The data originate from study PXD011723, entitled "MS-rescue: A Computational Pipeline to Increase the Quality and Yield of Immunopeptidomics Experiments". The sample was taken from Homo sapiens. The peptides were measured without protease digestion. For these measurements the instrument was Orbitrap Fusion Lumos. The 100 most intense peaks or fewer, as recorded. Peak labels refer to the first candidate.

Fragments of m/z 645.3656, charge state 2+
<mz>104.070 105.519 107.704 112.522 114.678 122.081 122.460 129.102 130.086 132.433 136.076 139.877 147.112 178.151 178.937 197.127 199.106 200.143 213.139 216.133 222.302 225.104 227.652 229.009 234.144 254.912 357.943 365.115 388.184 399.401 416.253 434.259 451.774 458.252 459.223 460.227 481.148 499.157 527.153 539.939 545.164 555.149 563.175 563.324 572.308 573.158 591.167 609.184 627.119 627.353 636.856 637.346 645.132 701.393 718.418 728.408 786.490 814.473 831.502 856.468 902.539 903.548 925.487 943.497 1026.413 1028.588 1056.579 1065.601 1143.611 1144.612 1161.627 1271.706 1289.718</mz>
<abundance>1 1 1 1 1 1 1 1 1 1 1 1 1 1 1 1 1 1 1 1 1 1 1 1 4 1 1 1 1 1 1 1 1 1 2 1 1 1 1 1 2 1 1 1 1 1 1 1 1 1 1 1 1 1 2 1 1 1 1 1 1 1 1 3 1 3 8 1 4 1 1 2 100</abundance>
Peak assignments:
y1	147.112
y2	234.144
y4	434.259
y6	718.418
y7	831.502
y7 2+	416.253
y8	902.539
y8 2+	451.774
y9	1065.601
b3	388.184
b4	459.223
b5	572.308
b6	728.408
b7	856.468
b8	943.497
b9	1056.579
b10	1143.611
y1-H2O	129.102
y1-NH3	130.086
y2-H2O	216.133
y6-NH3	701.393
y7-NH3	814.473
b8-H2O	925.487
a2	197.127
a9	1028.588
parent	1289.718
imm(Y)	136.076
b4 iso1	460.227
y8 iso1	903.548
b10 iso1	1144.612
Leading candidate: (pyro)-QIYAIRQSISK
Conf.: confident, 99%
Modified residues: cyclisation to pyroglutamate on the N-terminus
Calculated mass: 1288.7139 Da
Error: +2.1 ppm
Explained intensity: 88%
Bonds covered: 9 of 10
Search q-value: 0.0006
Protein match: Small ribosomal subunit protein uS9 (RPS16, P62249)
Residues: 80-90
Measured neutral mass: 1288.717 Da